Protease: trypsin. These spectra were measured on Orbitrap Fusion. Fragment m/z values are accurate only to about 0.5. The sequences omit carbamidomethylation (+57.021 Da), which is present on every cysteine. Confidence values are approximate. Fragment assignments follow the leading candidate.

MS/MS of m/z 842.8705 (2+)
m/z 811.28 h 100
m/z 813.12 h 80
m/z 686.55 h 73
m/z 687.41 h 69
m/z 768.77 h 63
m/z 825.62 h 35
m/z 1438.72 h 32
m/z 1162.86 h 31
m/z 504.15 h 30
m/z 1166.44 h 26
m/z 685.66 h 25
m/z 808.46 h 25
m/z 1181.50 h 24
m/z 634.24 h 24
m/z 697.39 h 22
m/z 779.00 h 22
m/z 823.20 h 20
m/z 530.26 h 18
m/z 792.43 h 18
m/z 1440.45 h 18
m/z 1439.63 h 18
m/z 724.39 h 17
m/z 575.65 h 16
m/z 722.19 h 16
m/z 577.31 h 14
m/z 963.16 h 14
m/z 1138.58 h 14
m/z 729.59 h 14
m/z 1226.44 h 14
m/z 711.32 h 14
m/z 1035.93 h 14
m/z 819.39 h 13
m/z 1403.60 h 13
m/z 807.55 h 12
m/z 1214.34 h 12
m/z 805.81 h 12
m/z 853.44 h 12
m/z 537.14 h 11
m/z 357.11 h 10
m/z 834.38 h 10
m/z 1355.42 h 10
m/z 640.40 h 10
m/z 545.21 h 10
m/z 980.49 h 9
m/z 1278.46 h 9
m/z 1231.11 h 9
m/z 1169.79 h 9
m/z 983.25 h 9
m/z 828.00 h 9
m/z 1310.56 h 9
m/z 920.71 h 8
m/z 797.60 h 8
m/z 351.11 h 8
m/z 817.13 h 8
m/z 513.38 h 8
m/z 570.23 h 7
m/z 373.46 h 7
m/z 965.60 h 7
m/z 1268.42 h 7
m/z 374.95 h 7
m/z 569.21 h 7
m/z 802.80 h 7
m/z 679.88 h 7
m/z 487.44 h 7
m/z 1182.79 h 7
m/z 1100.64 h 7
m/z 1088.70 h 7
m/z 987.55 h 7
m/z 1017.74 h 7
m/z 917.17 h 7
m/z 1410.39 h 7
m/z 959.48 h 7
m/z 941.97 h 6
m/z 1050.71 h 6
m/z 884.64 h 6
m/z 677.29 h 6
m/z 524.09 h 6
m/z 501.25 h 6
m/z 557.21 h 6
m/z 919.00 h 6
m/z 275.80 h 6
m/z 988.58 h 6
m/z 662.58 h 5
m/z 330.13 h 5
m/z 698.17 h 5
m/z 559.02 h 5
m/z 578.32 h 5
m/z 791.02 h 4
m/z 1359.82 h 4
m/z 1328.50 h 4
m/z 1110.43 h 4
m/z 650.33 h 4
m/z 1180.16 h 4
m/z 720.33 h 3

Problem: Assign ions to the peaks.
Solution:
357.11	b3-H2O
501.25	y4-H2O
504.15	b4
557.21	b5-H2O
634.24	y5
980.49	b8
1110.43	y9
1166.44	b10
1181.50	y10
1278.46	b11-NH3
1310.56	y11
1410.39	b12
1438.72	y12
1439.63	y12 isotope

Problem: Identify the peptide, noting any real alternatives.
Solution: M[Oxidation]VQEAEEFADEDKK
Confidence in the match: 99%

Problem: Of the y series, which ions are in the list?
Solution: y5, y9, y10, y11 and y12.

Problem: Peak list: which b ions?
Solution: b4, b8, b10 and b12.

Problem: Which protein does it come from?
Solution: Luminal-binding protein 5 (KP509_15G052600, A0A8T2T3E3), residues 548 to 561.

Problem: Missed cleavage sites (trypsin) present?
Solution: Yes; the enzyme missed 1, after K13.